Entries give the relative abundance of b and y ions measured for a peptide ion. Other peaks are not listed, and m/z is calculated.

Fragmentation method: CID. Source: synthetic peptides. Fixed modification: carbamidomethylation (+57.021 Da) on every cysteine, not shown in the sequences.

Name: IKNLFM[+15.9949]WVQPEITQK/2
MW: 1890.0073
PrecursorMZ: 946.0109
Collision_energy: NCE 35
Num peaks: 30
356.229 3 b3
376.219 16 y3
469.313 4 b4
471.766 1 y8(2+)
489.303 10 y4
616.382 8 b5
618.346 3 y5
701.863 3 b11(2+)
711.858 1 y11(2+)
715.398 100 y6
758.405 3 b12(2+)
763.417 10 b6
768.400 3 y12(2+)
808.929 6 b13(2+)
825.421 10 y13(2+)
843.457 25 y7
872.958 8 b14(2+)
889.469 10 y14(2+)
949.496 1 b7
1048.565 30 b8
1128.605 32 y9
1176.623 53 b9
1275.640 22 y10
1402.719 8 b11
1422.709 18 y11
1515.803 18 b12
1535.793 4 y12
1616.850 5 b13
1649.836 8 y13
1744.909 1 b14

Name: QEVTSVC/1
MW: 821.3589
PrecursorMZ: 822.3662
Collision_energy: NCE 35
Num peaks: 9
258.108 4 b2
278.117 9 y2
357.177 16 b3
365.149 5 y3
458.225 19 b4
466.197 32 y4
545.257 21 b5
565.265 19 y5
644.325 100 b6

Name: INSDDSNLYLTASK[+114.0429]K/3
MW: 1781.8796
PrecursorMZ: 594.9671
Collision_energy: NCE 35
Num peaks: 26
228.134 13 b2
315.166 3 b3
324.687 6 y5(2+)
381.229 8 y6(2+)
389.251 5 y2
430.193 3 b4
462.761 6 y7(2+)
476.283 25 y3
519.303 3 y8(2+)
545.220 3 b5
547.320 30 y4
576.325 5 y9(2+)
619.841 5 y10(2+)
632.252 2 b6
648.367 43 y5
677.354 9 y11(2+)
734.868 9 y12(2+)
746.295 4 b7
761.452 24 y6
778.384 100 y13(2+)
818.894 3 b14(2+)
835.405 33 y14(2+)
859.379 12 b8
924.515 6 y7
1022.443 9 b9
1135.527 2 b10

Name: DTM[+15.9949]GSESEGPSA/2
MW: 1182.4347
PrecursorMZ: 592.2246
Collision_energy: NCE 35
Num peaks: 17
274.140 9 y3
331.161 29 y4
364.117 4 b3
421.139 4 b4
460.204 12 y5
508.171 15 b5
547.236 100 y6
637.213 68 b6
676.278 21 y7
724.245 11 b7
763.310 4 y8
820.332 10 y9
853.288 45 b8
910.309 15 b9
967.367 1 y10
1007.362 1 b10
1094.394 1 b11